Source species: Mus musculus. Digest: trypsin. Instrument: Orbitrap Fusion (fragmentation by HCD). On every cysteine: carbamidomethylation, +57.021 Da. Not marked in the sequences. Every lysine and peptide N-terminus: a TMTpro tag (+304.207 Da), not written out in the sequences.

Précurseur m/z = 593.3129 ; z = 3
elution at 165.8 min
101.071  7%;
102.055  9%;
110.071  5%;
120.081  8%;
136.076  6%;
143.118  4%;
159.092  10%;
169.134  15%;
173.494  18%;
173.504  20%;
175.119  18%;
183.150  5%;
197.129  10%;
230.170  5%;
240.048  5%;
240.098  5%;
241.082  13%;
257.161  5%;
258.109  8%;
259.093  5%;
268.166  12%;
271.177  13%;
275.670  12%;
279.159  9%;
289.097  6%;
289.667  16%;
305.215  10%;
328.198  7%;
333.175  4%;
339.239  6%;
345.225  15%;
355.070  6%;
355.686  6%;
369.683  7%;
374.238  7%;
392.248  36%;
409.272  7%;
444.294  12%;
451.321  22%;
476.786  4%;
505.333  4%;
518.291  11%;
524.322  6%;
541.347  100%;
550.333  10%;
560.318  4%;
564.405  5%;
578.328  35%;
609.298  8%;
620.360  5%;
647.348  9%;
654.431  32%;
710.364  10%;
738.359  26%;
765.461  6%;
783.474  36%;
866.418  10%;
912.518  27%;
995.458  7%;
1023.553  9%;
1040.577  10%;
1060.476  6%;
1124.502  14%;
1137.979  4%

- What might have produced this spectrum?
  1) SWCQEELPVAVR (high)

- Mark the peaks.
  101.071  imm Q
102.055  imm E
159.092  imm W
169.134  int PV-CO
175.119  y1
197.129  int PV
240.098  int QE-H2O
241.082  int EE-H2O
257.161  y2-NH3
258.109  int QE
259.093  int EE
268.166  int PVA
271.177  y5^2
289.097  int CQ
305.215  intact tag
328.198  y3-NH3
345.225  y3
392.248  b1
444.294  y4
524.322  y5-NH3
541.347  y5
550.333  a2
560.318  b2-H2O
578.328  b2
654.431  y6
710.364  a3
738.359  b3
765.461  y7-H2O
783.474  y7
866.418  b4
912.518  y8
995.458  b5
1023.553  y9-NH3
1040.577  y9
1124.502  b6